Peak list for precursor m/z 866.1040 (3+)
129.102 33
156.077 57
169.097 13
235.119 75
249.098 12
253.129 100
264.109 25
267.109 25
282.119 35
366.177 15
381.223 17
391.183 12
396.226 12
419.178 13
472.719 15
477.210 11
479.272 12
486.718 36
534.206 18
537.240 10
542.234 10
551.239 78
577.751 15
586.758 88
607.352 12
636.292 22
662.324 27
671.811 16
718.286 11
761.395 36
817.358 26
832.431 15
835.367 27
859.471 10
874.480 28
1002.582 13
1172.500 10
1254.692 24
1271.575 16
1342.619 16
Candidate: SGHHDTTVHEAVAPAVQHEVIKPH
Estimated confidence: 0.99
PTMs: none; Calculated mass: 2595.2942 Da; Precursor mass error: -1.6 ppm; Matched intensity: 82%; Precursor neutral mass: 2595.290 Da
Assigned peaks:
| m/z | ion |
|---|---|
| 156.077 | y1 |
| 253.129 | y2 |
| 381.223 | y3 |
| 859.471 | y7 |
| 1254.692 | y11 |
| 282.119 | b3 |
| 419.178 | b4 |
| 534.206 | b5 |
| 835.367 | b8 |
| 486.718 | b9^2 |
| 551.239 | b10^2 |
| 1172.500 | b11 |
| 586.758 | b11^2 |
| 1271.575 | b12 |
| 636.292 | b12^2 |
| 1342.619 | b13 |
| 671.811 | b13^2 |
| 235.119 | y2-H2O |
| 264.109 | b3-H2O |
| 718.286 | b7-H2O |
| 817.358 | b8-H2O |
| 542.234 | b10-H2O^2 |
| 577.751 | b11-H2O^2 |
| 391.183 | a4 |
| 169.097 | internal AP |
| 249.098 | internal HE-H2O |
| 267.109 | internal HE |
| 366.177 | internal VHE |
| 396.226 | internal PAVQ |
| 662.324 | internal PAVQHE |

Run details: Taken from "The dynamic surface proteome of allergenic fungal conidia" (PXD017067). Recorded for this sample: organism: Alternaria alternata; material: resting conidia. Cleavage enzyme: trypsin. What were the spectra measured on? Q Exactive.